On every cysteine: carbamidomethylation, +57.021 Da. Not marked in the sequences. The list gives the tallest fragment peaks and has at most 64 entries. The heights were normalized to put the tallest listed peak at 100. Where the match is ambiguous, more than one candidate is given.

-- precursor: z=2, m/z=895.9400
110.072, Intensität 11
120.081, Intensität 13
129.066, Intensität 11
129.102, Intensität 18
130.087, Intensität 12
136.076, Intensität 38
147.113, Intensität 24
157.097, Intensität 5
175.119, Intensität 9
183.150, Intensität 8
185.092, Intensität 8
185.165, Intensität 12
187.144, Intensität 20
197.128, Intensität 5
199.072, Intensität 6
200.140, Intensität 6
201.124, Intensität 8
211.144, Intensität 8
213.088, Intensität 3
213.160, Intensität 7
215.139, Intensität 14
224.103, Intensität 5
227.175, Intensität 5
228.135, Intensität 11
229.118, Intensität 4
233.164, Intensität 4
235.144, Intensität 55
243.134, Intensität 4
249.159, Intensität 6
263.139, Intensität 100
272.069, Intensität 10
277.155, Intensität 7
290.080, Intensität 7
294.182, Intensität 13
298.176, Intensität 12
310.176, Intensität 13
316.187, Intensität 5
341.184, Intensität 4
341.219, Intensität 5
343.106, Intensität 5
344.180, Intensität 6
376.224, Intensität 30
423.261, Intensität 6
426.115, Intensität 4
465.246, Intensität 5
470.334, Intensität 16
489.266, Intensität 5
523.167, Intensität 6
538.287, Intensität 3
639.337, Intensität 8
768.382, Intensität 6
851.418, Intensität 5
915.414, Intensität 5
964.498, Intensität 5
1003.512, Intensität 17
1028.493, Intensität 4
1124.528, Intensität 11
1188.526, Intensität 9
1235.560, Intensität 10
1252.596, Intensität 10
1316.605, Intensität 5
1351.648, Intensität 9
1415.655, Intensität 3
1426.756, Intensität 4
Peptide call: VYIVQCLM[+15.9949]ETDLYK (confidence 99%)
PTMs: oxidation on M8
Calculated monoisotopic mass: 1789.8630 Da
Error: +1.3 ppm
Cleavages seen: 11 of 13
Order not fixed by the main ion series: V1-Y2, V4-Q5
Annotated peaks:
* 147.113 = y1+
* 310.176 = y2+
* 423.261 = y3+
* 538.287 = y4+
* 639.337 = y5+
* 768.382 = y6+
* 915.414 = y7+
* 1028.493 = y8+
* 1188.526 = y9+
* 1415.655 = y11+
* 263.139 = b2+
* 376.224 = b3+
* 129.102 = y1-H2O+
* 130.087 = y1-NH3+
* 851.418 = y7-CH4SO+
* 964.498 = y8-CH4SO+
* 1124.528 = y9-CH4SO+
* 1252.596 = y10-CH4SO+
* 235.144 = a2+
* 185.165 = internal-IV-CO
* 200.140 = internal-VQ-CO
* 201.124 = internal-DL-CO
* 213.160 = internal-IV
* 228.135 = internal-VQ
* 229.118 = internal-DL
* 249.159 = internal-YI-CO
* 277.155 = internal-YI
* 341.219 = internal-IVQ
* 136.076 = Y immonium

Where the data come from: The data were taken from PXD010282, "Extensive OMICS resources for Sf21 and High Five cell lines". The study covers Spodoptera frugiperda and Trichoplusia ni. Recorded for this sample: strain: Sf21; material: cells; extract: tryptic peptides, high pH reversed-phase prefractionated; method: MaxQuant Andromeda peak list, HCD FTMS. The digest was prepared with trypsin. Charge deconvolution was applied to those fragments whose charge was readable.